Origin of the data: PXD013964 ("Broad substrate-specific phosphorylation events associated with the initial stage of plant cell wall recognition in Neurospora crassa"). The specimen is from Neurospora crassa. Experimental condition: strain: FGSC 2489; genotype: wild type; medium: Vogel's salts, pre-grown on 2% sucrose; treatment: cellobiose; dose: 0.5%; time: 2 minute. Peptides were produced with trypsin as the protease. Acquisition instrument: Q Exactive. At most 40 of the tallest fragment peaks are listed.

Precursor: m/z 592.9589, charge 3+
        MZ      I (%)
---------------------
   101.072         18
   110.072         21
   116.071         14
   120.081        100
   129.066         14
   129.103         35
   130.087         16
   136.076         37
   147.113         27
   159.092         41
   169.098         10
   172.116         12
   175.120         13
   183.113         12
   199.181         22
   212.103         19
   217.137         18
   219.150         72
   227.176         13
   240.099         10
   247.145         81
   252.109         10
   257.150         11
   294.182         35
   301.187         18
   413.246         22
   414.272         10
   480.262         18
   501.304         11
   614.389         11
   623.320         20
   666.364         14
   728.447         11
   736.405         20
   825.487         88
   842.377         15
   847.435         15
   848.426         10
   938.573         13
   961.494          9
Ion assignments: imm. Q at 101.072, imm. H at 110.072, imm. F at 120.081, y1-H2O at 129.103, y1-NH3 at 130.087, y1 at 147.113, imm. W at 159.092, y2 at 294.182, y3 at 480.262, y4 at 623.320, y5 at 736.405, b7 at 842.377, y6-NH3 at 847.435
Best candidate: LNHTFNDAQIE(+14.02)WFK - 0.40